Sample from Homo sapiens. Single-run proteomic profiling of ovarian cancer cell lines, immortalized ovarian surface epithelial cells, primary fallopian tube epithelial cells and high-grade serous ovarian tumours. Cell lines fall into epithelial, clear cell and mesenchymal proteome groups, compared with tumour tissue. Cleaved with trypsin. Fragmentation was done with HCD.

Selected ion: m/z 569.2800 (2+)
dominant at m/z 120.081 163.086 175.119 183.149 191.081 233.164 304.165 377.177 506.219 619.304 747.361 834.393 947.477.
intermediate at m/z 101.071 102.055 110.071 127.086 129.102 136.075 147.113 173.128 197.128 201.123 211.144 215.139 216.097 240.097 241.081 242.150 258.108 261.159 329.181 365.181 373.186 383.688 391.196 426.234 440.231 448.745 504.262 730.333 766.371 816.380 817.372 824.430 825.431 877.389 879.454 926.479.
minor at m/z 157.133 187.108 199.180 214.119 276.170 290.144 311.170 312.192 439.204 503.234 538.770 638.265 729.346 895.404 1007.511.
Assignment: (carb)-FLSQIESDR - 99%
Modified residues: carbamylation on the N-terminus; Elemental formula: C48H76N14O18; Calculated monoisotopic mass: 1136.5462 Da; Explained intensity: 69%; Backbone bonds with an ion: 8 of 8; Observed mass: 1136.545 Da
Peak assignments: 101.071 = imm. Q; 102.055 = imm. E; 120.081 = imm. F; 163.086 = a1+; 173.128 = LS-CO internal; 175.119 = y1+; 191.081 = b1+; 201.123 = LS internal; 216.097 = SQ internal; 242.150 = QI internal; 276.170 = a2+; 290.144 = y2+; 304.165 = b2+; 311.170 = LSQ-H2O internal; 329.181 = LSQ internal; 365.181 = y6-H2O++; 373.186 = b3-H2O+; 377.177 = y3+; 391.196 = b3+; 506.219 = y4+; 619.304 = y5+; 729.346 = y6-H2O+; 730.333 = y6-NH3+; 747.361 = y6+; 816.380 = y7-H2O+; 817.372 = y7-NH3+; 834.393 = y7+; 947.477 = y8+